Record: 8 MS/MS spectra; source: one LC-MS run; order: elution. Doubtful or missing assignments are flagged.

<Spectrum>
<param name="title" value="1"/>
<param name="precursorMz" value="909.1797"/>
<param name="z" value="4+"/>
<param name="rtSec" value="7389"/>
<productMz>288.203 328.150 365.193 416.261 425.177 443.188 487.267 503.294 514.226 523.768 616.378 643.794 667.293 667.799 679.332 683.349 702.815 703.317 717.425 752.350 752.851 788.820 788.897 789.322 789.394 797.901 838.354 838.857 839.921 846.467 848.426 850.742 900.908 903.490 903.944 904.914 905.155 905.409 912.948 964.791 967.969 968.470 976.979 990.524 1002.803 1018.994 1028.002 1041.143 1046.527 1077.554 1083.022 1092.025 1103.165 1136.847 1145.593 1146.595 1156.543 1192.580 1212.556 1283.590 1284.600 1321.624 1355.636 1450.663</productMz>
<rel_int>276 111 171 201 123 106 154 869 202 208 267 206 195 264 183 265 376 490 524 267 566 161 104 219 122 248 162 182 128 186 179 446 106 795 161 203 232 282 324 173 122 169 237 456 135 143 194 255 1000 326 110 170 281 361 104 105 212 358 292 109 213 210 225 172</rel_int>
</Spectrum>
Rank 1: QVHPPGPSHVSELTQTEQTEEEDSSGETLSQLR selected as M+1 0.99
Monoisotopic mass: 3631.6874 Da; Bond coverage: 18 of 32; Precursor neutral mass: 3632.690 Da (M+1 peak)
Fragment ions: y2 at 288.203 | b3 at 365.193 | y3 at 416.261 | y4 at 503.294 | y5 at 616.378 | b13(2+) at 683.349 | y6 at 717.425 | b15-H2O(2+) at 788.897 | b15-NH3(2+) at 789.394 | b15(2+) at 797.901 | b16-NH3(2+) at 839.921 | y7 at 846.467 | b16(2+) at 848.426 | y8 at 903.490 | b17-H2O(2+) at 903.944 | y16(2+) at 904.914 | y16(2+) isotope at 905.409 | b17(2+) at 912.948 | b18-H2O(2+) at 967.969 | b18-NH3(2+) at 968.470 | b18(2+) at 976.979 | y9 at 990.524 | b19-NH3(2+) at 1018.994 | y10 at 1077.554 | b20-H2O(2+) at 1083.022 | b20(2+) at 1092.025 | b21(2+) at 1156.543 | y11 at 1192.580 | b22-NH3(2+) at 1212.556 | y12 at 1321.624 | y13 at 1450.663

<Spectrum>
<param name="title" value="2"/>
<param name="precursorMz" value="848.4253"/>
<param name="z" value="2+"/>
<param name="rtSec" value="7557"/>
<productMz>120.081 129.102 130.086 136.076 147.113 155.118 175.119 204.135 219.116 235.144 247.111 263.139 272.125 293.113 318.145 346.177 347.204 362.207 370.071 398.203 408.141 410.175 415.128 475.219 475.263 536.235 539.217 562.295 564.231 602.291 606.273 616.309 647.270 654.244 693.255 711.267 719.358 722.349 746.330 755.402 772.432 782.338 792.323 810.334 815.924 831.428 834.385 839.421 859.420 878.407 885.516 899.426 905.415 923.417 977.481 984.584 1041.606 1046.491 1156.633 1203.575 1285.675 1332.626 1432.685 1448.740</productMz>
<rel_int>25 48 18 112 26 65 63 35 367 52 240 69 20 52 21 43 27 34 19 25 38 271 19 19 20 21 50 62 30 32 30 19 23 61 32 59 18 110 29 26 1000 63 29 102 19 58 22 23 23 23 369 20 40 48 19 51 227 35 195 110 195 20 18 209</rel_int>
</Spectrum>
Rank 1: M[Oxidation]VYEDGVIPLSQTAR selected as M+1 0.99
Monoisotopic mass: 1693.8345 Da; Bond coverage: 11 of 14; Precursor neutral mass: 1694.836 Da (M+1 peak)
Fragment ions: Imm-Y at 136.076 | y1 at 175.119 | a2 at 219.116 | internal-VY-CO at 235.144 | b2 at 247.111 | internal-VY at 263.139 | internal-DGV at 272.125 | internal-YE at 293.113 | b3-CH4SO at 346.177 | y3 at 347.204 | internal-YED at 408.141 | b3 at 410.175 | b4-CH4SO at 475.219 | y4 at 475.263 | b4 at 539.217 | y5 at 562.295 | b6-CH4SO at 647.270 | b5 at 654.244 | b6-H2O at 693.255 | b6 at 711.267 | y7-NH3 at 755.402 | y7 at 772.432 | a7 at 782.338 | b7-H2O at 792.323 | b7 at 810.334 | p-CH4SO(2+) at 815.924 | b8-CH4SO at 859.420 | y8 at 885.516 | b8-H2O at 905.415 | b8 at 923.417 | y9 at 984.584 | y10 at 1041.606 | y11 at 1156.633 | y12 at 1285.675 | y13 at 1448.740

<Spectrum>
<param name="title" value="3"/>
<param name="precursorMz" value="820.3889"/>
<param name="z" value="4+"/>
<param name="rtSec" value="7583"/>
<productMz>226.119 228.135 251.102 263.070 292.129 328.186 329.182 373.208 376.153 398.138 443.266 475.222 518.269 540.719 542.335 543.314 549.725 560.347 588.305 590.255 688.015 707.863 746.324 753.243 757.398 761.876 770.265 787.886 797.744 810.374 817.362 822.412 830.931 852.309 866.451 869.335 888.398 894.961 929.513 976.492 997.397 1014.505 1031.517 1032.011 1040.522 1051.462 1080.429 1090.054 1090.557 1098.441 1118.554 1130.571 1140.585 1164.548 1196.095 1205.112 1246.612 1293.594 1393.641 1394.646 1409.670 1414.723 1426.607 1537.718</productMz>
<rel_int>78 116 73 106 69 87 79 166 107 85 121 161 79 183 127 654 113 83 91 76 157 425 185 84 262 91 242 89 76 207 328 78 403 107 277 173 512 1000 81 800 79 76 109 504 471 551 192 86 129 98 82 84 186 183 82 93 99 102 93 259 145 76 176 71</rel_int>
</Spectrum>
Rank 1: SYM[Oxidation]ENEVQTVQYGAFVGQVNHAHQPPTTK selected as M+2 0.99
Monoisotopic mass: 3275.5306 Da; Bond coverage: 15 of 28; Precursor neutral mass: 3277.526 Da (M+2 peak)
Fragment ions: internal-QP at 226.119 | internal-VQ at 228.135 | b2 at 251.102 | internal-QY at 292.129 | internal-VQT at 329.182 | b3 at 398.138 | y5 at 543.314 | y13(2+) at 707.863 | b6-NH3 at 753.243 | y14(2+) at 757.398 | b6 at 770.265 | y15-NH3(2+) at 822.412 | y15(2+) at 830.931 | b7-NH3 at 852.309 | y16(2+) at 866.451 | b7 at 869.335 | y17(2+) at 894.961 | y18(2+) at 976.492 | b8 at 997.397 | y19-H2O(2+) at 1031.517 | y19-NH3(2+) at 1032.011 | y19(2+) at 1040.522 | b9-H2O at 1080.429 | y20(2+) at 1090.054 | y20(2+) isotope at 1090.557 | b9 at 1098.441 | y10 at 1130.571 | y21(2+) at 1140.585 | y22-NH3(2+) at 1196.095 | y13 at 1414.723

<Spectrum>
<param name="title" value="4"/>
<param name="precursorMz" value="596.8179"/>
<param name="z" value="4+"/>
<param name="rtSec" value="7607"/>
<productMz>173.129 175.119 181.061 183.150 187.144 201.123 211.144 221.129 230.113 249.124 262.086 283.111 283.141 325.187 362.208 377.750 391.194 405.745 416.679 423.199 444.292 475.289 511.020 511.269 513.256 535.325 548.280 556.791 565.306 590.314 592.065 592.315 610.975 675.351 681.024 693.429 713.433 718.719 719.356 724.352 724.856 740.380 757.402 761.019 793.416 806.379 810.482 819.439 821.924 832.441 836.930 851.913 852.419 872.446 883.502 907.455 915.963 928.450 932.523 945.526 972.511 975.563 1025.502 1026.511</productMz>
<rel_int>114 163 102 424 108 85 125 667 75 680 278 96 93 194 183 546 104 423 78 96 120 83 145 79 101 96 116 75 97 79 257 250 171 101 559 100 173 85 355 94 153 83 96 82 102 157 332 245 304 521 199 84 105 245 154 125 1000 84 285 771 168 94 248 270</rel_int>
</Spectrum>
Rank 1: QTLPISTEEEETRDLRLPQK selected as M+1 0.90
Monoisotopic mass: 2382.2391 Da; Bond coverage: 8 of 19; Precursor neutral mass: 2383.242 Da (M+1 peak)
Fragment ions: b2 at 230.113 | b3-H2O at 325.187 | y6(2+) at 377.750 | y17(4+) at 511.020 | y17(4+) isotope at 511.269 | b5-H2O at 535.325 | y13(3+) at 548.280 | p-H2O(4+) at 592.065 | p-NH3(4+) at 592.315 | y15(3+) at 610.975 | y17(3+) at 681.024 | y18(3+) at 718.719 | y12(2+) at 757.402 | b14-H2O(2+) at 806.379 | y13(2+) at 821.924 | y14(2+) at 872.446 | y15-NH3(2+) at 907.455 | y15(2+) at 915.963 | y16(2+) at 972.511

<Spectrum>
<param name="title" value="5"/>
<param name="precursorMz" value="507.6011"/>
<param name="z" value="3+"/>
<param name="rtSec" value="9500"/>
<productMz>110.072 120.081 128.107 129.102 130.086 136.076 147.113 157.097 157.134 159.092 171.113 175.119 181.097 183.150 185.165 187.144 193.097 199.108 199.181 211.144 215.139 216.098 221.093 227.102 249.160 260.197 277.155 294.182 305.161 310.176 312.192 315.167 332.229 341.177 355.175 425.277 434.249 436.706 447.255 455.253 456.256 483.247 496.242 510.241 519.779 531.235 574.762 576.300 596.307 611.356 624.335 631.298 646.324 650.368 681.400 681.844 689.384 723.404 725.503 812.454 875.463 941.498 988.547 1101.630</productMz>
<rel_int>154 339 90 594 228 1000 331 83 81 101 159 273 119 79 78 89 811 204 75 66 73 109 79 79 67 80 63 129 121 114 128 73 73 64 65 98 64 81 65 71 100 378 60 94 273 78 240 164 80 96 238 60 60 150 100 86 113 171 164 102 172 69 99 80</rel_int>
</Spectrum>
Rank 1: [Acetyl]-RFHPEYFELIK 0.75; else none of these 0.25
Precursor neutral mass: 1519.781 Da
Fragment ions: Imm-H at 110.072 | Imm-F at 120.081 | y1-H2O at 129.102 | y1-NH3 at 130.086 | Imm-Y at 136.076 | y1 at 147.113 | y3(2+) at 187.144 | y2 at 260.197 | b5(2+) at 355.175 | b6(2+) at 436.706 | a3 at 455.253 | b3 at 483.247 | b7(2+) at 510.241 | y8(2+) at 519.779 | b8(2+) at 574.762 | b9(2+) at 631.298 | y6 at 812.454 | y7 at 941.498

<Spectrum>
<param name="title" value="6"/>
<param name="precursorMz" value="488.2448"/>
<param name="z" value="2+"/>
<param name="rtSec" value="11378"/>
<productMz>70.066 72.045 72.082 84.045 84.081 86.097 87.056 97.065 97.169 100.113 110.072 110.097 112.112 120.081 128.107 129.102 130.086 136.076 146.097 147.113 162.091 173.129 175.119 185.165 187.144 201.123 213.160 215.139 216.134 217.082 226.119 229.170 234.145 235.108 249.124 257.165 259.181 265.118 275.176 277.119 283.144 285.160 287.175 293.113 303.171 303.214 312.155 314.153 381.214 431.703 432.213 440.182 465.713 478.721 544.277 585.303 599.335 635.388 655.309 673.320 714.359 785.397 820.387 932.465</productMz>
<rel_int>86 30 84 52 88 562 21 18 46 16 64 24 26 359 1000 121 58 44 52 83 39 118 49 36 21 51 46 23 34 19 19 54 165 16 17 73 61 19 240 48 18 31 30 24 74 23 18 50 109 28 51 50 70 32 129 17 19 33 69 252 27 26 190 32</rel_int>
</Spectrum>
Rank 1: [Acetyl]-LFEYFSK 0.85; else none of these 0.15
Monoisotopic mass: 974.4749 Da; Precursor error: +0.1 ppm; Bond coverage: 6 of 6; Precursor neutral mass: 974.475 Da
Fragment ions: Imm-E-H2O at 84.045 | Imm-K-NH3 at 84.081 | Imm-L/I at 86.097 | Imm-F at 120.081 | a1 at 128.107 | y1-H2O at 129.102 | y1-NH3 at 130.086 | Imm-Y at 136.076 | y1 at 147.113 | y2-H2O at 216.134 | y2 at 234.145 | internal-FS at 235.108 | internal-FE-CO at 249.124 | internal-EY-CO at 265.118 | a2 at 275.176 | internal-FE at 277.119 | b2-H2O at 285.160 | internal-EY at 293.113 | b2 at 303.171 | y3 at 381.214 | b3 at 432.213 | internal-FEY at 440.182 | y4 at 544.277 | y5-H2O at 655.309 | y5 at 673.320 | y6 at 820.387

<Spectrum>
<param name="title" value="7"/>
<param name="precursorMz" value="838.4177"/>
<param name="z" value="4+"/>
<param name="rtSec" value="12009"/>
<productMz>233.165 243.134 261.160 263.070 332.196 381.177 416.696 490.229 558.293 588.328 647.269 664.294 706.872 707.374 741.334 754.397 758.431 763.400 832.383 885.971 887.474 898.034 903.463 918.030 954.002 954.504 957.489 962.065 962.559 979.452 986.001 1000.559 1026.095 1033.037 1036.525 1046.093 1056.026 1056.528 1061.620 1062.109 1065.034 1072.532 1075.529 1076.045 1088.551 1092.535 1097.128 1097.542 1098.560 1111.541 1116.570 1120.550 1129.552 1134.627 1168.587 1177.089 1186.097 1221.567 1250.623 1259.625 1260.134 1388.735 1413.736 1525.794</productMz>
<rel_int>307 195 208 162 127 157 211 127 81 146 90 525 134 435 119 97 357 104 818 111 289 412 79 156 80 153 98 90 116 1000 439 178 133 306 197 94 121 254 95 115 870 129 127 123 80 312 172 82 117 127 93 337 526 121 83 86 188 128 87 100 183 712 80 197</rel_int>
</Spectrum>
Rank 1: KYEDQPAFLEGTGM[Oxidation]QLHPYQIEGINWLR selected as M+1 0.99
Monoisotopic mass: 3348.6237 Da; Bond coverage: 15 of 27; Precursor neutral mass: 3349.642 Da (M+1 peak)
Fragment ions: internal-FL-CO at 233.165 | internal-LE at 243.134 | internal-FL at 261.160 | internal-AFL at 332.196 | b6(2+) at 381.177 | b7(2+) at 416.696 | b8(2+) at 490.229 | internal-PAFLE at 558.293 | y4 at 588.328 | b5-NH3 at 647.269 | b5 at 664.294 | y12-H2O(2+) at 754.397 | y6 at 758.431 | y12(2+) at 763.400 | b7 at 832.383 | y7 at 887.474 | y16-CH4SO(2+) at 954.002 | y16-CH4SO(2+) isotope at 954.504 | y15(2+) at 957.489 | b8 at 979.452 | y16(2+) at 986.001 | y8 at 1000.559 | y18-CH4SO(2+) at 1033.037 | y17(2+) at 1036.525 | y18-H2O(2+) at 1056.026 | y18-NH3(2+) at 1056.528 | y18(2+) at 1065.034 | b9 at 1092.535 | y19-H2O(2+) at 1120.550 | y19(2+) at 1129.552 | y20-H2O(2+) at 1177.089 | y20(2+) at 1186.097 | y21-H2O(2+) at 1250.623 | y21(2+) at 1259.625 | y21(2+) isotope at 1260.134 | y11 at 1388.735 | y12 at 1525.794

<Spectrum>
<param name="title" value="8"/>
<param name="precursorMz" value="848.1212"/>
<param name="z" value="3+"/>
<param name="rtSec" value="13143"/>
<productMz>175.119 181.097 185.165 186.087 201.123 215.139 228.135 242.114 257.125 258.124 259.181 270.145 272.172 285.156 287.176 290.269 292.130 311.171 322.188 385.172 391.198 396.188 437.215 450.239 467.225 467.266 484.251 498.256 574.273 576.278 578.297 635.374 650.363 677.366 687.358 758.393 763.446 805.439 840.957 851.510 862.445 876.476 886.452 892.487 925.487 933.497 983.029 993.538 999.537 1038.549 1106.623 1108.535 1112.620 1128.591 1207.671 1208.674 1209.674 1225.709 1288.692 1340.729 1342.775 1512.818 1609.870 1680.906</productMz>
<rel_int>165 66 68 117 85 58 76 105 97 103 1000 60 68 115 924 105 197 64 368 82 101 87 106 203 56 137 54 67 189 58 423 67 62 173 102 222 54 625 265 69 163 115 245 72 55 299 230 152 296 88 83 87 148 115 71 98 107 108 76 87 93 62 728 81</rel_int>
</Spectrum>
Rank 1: [Delta:H(2)C(2)]-LFYQVNAAPATDLLLQALHDFR 0.90
Monoisotopic mass: 2541.3380 Da; Precursor error: +1.5 ppm; Bond coverage: 19 of 21; Precursor neutral mass: 2541.342 Da
Fragment ions: y1 at 175.119 | internal-NA at 186.087 | internal-QV at 228.135 | internal-NAA at 257.125 | a2 at 259.181 | internal-PAT at 270.145 | internal-VNA at 285.156 | b2 at 287.176 | internal-YQ at 292.130 | internal-AAPA at 311.171 | y2 at 322.188 | internal-PATD at 385.172 | internal-YQV at 391.198 | y3 at 437.215 | b3 at 450.239 | internal-PATDL at 498.256 | y4 at 574.273 | b4 at 578.297 | b5 at 677.366 | y5 at 687.358 | y6 at 758.393 | y14(2+) at 805.439 | y15(2+) at 840.957 | b7 at 862.445 | y16(2+) at 876.476 | y7 at 886.452 | y18(2+) at 983.029 | y8 at 999.537 | y19-NH3(2+) at 1038.549 | y9 at 1112.620 | y20(2+) at 1128.591 | y10-NH3 at 1208.674 | y10-NH3 isotope at 1209.674 | y10 at 1225.709 | y11 at 1340.729 | y13 at 1512.818 | y14 at 1609.870 | y15 at 1680.906

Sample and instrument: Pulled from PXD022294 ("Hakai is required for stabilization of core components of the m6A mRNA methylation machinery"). The sample originates from Drosophila melanogaster. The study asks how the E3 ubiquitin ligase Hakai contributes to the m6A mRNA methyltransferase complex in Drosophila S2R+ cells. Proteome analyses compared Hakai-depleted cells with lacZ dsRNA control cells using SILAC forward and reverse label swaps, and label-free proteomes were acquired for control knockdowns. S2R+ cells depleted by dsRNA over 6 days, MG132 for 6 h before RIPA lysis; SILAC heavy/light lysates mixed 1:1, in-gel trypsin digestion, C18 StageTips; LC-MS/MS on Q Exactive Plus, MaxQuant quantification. Conditions of this sample: strain: S2R+; material: cells; genotype: control knockdown (lacZ dsRNA). Digestion of the proteins employed trypsin. The mass spectrometer used was Q Exactive Plus, with HCD as the fragmentation method.